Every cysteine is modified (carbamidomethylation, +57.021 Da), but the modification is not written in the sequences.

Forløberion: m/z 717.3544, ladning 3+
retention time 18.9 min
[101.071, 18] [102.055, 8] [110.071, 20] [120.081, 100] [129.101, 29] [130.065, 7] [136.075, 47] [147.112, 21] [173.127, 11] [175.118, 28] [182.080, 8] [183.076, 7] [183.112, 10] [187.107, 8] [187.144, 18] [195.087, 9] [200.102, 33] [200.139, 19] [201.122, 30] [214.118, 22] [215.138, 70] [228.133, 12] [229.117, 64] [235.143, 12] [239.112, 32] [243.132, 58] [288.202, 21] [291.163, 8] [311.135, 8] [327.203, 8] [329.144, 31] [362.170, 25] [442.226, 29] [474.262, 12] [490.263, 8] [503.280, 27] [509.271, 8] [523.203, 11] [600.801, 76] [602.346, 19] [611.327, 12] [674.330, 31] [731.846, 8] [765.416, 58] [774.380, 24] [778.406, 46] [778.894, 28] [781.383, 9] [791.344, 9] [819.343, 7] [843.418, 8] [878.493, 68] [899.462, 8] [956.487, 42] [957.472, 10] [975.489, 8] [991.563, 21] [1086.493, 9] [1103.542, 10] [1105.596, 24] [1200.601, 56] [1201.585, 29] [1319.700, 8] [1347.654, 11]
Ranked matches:
1. LEAQFVDFPESLYHGELR [99%]
Mods: none
Molecular formula: C99H144N24O30
Calculated mass: 2149.0480 Da
Mass error: -3.1 ppm
Intensity explained: 56%
Bond coverage: 12 of 17
Protein's organism: Dictyostelium discoideum
Order not shown by the fragments: L1-E2, A3-Q4, E10-L12, G15-E16
Annotation:
Imm-F 120.08
y10++ 600.80
a2 215.14
b2 243.13
y10 1200.60
Imm-Y 136.08
y8-H2O 956.49
AQ internal 200.10
EAQ internal 329.14
y11++ 674.33
SL internal 201.12
b4 442.23
y1 175.12
FVD internal 362.17
y6 774.38
y2 288.20
Imm-H 110.07
Imm-Q 101.07
y4 474.26
y5 611.33
y11 1347.65
SL-CO internal 173.13
y9 1103.54
SL-H2O internal 183.11
y8-NH3 957.47
y9-NH3 1086.49
HG internal 195.09
y13++ 781.38
Imm-E 102.06
EAQ-H2O internal 311.14
y12++ 731.85

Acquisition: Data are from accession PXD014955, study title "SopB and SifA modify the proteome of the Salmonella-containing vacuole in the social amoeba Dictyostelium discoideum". Species listed for the study: Dictyostelium discoideum and Salmonella enterica subsp. enterica serovar Typhimurium str. 14028S. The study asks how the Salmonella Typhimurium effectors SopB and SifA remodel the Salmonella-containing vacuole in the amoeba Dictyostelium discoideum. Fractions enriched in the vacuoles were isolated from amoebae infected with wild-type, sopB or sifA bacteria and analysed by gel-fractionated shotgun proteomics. Conditions of this sample: fraction: gel slice 3. Proteins were cut into peptides with trypsin. Spectra were recorded on Q Exactive using HCD fragmentation.